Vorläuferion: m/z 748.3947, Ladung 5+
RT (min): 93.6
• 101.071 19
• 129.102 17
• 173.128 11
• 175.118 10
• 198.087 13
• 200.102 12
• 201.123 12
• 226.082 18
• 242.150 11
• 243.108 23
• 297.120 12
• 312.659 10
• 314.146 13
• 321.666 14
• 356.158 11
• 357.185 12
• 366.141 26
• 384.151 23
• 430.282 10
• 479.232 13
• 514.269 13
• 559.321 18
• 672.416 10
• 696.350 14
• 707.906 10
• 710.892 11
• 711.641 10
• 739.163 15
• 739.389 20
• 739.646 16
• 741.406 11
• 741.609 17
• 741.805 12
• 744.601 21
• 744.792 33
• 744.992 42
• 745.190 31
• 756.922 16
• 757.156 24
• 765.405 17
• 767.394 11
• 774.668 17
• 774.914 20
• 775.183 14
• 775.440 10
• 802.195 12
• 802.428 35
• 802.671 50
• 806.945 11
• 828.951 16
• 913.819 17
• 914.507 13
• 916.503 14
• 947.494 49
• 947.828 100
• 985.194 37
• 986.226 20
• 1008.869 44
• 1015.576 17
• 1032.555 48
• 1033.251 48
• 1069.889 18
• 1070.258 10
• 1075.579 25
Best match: QNASLQAAITDAEQRGELALKDAQAKVDELEAALR as its M+1 isotope
Conf.: 0.85
Mods: none; Theoretical neutral mass: 3735.9391 Da; Intensity explained: 47%; Protein: Keratin, type II cytoskeletal 78 (KRT78, Q8N1N4); Position in protein: 349-383; Organism: Homo sapiens
Peak labels: 101.071 [a1+] | 175.118 [y1+] | 226.082 [b2-NH3+] | 243.108 [b2+] | 297.120 [b3-NH3+] | 314.146 [b3+] | 384.151 [b4-NH3+] | 430.282 [y4+] | 514.269 [b5+] | 559.321 [y5+] | 672.416 [y6+] | 744.601 [prec-H2O^5] | 744.792 [prec-NH3^5] | 744.992 [prec-NH3^5 iso1] | 745.190 [prec-NH3^5 iso2] | 828.951 [y15++] | 913.819 [y25+++] | 947.494 [y26+++] | 947.828 [y26+++ iso1] | 985.194 [y27+++] | 1008.869 [y28+++] | 1032.555 [y29+++]

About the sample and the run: The sample originates from Homo sapiens. Protease used: trypsin. Fragmentation was done with HCD.